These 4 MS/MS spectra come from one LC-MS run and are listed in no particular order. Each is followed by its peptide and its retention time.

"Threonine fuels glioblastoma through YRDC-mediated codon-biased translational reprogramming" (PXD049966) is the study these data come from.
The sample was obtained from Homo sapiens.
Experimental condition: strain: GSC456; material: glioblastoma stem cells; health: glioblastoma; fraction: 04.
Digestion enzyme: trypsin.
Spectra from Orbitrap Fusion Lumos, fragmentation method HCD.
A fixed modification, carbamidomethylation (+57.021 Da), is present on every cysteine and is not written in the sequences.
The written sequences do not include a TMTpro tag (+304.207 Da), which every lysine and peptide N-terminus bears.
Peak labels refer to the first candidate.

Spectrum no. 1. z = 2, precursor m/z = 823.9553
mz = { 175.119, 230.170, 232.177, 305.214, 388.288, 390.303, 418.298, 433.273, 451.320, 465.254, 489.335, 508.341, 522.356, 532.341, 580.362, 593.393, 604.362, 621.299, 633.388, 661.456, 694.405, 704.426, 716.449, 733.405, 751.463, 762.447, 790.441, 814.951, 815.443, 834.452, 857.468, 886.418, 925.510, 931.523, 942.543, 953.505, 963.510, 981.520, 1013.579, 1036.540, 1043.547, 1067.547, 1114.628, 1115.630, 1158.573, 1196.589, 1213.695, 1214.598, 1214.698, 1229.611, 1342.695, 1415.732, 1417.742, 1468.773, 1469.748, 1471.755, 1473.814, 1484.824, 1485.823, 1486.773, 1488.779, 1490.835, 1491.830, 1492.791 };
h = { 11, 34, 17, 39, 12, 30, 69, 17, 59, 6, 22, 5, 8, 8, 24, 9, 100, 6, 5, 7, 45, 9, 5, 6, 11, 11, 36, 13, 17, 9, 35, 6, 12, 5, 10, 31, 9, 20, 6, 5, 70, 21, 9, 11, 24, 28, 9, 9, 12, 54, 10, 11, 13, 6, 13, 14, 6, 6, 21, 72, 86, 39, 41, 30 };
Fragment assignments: 305.214: whole tag; 390.303: a1; 418.298: b1; 451.320: y1; 489.335: b2; 580.362: y2; 604.362: b3; 694.405: y3; 762.447: a4; 790.441: b4; 814.951: p-18^2+; 815.443: p-17^2+; 857.468: y4; 925.510: a5; 953.505: b5; 1043.547: y5; 1067.547: b6; 1158.573: y6; 1196.589: b7; 1229.611: y7
Plausible peptides:
#1 IADWYNEK [confident]
Eluted at 88.5 min

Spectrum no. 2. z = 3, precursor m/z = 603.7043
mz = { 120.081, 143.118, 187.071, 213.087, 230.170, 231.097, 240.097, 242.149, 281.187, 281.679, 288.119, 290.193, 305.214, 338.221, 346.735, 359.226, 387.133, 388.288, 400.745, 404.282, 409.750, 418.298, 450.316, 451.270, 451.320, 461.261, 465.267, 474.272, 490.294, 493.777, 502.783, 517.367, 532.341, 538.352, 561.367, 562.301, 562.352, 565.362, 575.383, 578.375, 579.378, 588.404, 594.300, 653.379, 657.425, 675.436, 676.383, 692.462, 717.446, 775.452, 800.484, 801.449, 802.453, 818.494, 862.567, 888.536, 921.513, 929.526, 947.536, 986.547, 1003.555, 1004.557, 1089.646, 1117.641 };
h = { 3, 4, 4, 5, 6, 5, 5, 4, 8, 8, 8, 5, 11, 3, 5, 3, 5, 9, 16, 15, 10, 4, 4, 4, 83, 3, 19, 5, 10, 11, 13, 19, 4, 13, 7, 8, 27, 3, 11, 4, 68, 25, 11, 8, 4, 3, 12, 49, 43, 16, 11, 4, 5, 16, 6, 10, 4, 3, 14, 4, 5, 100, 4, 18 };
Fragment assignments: 187.071: EG internal; 213.087: ET-18 internal; 231.097: ET internal; 242.149: LQ internal; 281.679: y2-17^2+; 288.119: TEG internal; 290.193: y2^2+; 305.214: whole tag; 338.221: y3-17^2+; 346.735: y3^2+; 404.282: b1; 451.320: y1; 517.367: b2; 561.367: y2-18; 562.352: y2-17; 579.378: y2; 588.404: b3; 675.436: y3-17; 692.462: y3; 717.446: b4; 800.484: b5-18; 818.494: b5; 862.567: y5; 929.526: b6-18; 947.536: b6; 986.547: b7-18; 1004.557: b7; 1089.646: a8; 1117.641: b8
Plausible peptides:
#1 VLAETEGILQK [confident]
Eluted at 102.2 min

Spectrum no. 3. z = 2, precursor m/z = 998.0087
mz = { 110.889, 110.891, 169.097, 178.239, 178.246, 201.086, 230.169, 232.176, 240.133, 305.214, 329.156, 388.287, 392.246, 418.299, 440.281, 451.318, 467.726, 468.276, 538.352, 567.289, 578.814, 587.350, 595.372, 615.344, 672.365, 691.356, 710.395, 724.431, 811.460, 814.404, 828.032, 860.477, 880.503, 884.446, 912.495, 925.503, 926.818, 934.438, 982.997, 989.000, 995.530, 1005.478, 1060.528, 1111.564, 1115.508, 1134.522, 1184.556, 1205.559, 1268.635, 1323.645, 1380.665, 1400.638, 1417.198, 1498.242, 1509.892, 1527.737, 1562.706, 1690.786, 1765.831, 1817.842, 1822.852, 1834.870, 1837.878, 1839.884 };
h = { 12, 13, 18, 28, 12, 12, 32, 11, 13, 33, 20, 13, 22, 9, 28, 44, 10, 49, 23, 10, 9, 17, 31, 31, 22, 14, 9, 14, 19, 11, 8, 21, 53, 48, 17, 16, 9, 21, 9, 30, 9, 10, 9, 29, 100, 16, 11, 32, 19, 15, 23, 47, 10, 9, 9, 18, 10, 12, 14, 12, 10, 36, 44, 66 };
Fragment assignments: 305.214: whole tag; 440.281: a1; 451.318: y1; 468.276: b1; 538.352: y2; 587.350: a2; 615.344: b2; 672.365: b3; 724.431: y3; 811.460: y4; 884.446: b5; 925.503: y5; 989.000: p-18^2+; 1111.564: y7; 1184.556: b8; 1323.645: y9; 1380.665: y10; 1527.737: y11
Plausible peptides:
#1 YFGPDGENSWSK [confident]
Eluted at 87.3 min

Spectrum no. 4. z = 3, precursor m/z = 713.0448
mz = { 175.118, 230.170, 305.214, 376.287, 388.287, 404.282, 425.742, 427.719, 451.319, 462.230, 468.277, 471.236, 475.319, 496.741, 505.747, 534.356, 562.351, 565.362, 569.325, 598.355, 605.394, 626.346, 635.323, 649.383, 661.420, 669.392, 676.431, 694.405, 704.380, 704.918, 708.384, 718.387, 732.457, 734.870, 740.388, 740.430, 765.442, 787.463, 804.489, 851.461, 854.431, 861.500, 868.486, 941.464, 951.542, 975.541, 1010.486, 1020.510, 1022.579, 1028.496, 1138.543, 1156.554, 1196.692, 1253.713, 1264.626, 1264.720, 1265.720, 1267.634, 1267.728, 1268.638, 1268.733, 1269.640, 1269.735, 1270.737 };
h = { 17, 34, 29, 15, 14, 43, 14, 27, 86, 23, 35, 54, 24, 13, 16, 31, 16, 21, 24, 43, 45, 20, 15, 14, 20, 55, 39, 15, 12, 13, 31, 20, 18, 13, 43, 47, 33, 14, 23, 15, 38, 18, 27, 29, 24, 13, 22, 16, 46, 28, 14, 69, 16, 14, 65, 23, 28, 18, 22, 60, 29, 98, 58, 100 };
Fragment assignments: 305.214: whole tag; 451.319: y1; 468.277: b1; 534.356: y2-64; 569.325: b2; 598.355: y2; 605.394: y3-64; 626.346: b3; 669.392: y3; 676.431: y4-64; 740.388: b4; 740.430: y4; 804.489: y5-64; 851.461: y5-17; 854.431: b5; 868.486: y5; 941.464: b6; 1010.486: b7-18; 1028.496: b7; 1138.543: b8-18; 1156.554: b8; 1269.640: b9
Plausible peptides:
#1 YTGNNSSQIQAAM[Oxidation]K [confident]
Eluted at 54.4 min